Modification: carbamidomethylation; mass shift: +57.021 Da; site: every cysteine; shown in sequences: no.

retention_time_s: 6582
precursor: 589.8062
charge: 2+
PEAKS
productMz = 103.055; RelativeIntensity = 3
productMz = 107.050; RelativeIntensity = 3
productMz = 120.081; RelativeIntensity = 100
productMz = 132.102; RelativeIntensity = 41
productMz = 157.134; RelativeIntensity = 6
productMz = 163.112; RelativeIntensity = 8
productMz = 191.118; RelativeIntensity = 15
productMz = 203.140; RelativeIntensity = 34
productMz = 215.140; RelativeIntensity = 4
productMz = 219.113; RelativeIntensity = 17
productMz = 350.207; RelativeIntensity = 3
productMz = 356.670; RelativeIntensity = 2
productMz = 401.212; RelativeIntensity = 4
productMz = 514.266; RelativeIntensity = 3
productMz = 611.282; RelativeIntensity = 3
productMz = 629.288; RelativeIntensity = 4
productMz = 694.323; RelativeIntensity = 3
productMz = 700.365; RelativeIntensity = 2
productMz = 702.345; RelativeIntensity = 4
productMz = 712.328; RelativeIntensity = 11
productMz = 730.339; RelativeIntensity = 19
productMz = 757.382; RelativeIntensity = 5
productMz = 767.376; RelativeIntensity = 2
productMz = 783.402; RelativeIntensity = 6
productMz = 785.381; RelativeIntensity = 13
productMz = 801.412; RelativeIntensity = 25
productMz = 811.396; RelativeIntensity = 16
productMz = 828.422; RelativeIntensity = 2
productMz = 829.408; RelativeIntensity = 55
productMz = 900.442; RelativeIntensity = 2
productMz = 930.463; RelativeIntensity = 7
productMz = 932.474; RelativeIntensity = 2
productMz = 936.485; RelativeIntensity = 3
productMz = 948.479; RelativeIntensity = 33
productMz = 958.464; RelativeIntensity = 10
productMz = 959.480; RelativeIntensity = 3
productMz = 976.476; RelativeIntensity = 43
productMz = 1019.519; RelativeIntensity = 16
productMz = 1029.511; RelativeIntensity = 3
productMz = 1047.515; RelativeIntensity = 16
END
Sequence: ELDRDTVFAL
ID confidence: 99%
Mods: none | Elemental formula: C52H83N13O18 | Matched intensity: 87% | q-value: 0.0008 | From protein: Alpha-1-antitrypsin (SERPINA1, P01009) | Location: 199-208 | Taxon: Homo sapiens | Measured neutral mass: 1177.598 Da | Specificity: one end was not made by the enzyme | Order taken from the database: E1-L2, D3-R4
Interpreted peaks: 120.081 -> imm(F), 132.102 -> y1, 191.118 -> internal FA-CO, 203.140 -> y2, 215.140 -> a2, 219.113 -> internal FA, 350.207 -> y3, 356.670 -> b6-H2O 2+, 514.266 -> b4, 611.282 -> b5-H2O, 629.288 -> b5, 702.345 -> a6, 712.328 -> b6-H2O, 730.339 -> b6, 801.412 -> a7, 811.396 -> b7-H2O, 829.408 -> b7, 936.485 -> y8, 948.479 -> a8, 958.464 -> b8-H2O, 976.476 -> b8, 1019.519 -> a9, 1029.511 -> b9-H2O, 1047.515 -> b9

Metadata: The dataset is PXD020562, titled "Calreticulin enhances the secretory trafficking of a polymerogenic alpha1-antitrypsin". The sample is from Homo sapiens. Sample conditions: strain: Huh7.5; material: hepatoma cells; treatment: transfected with eYFP-ATZ; extract: GFP-Trap pull-down of eYFP-ATZ. Peptides were produced with trypsin as the protease. Fragmentation was done with HCD.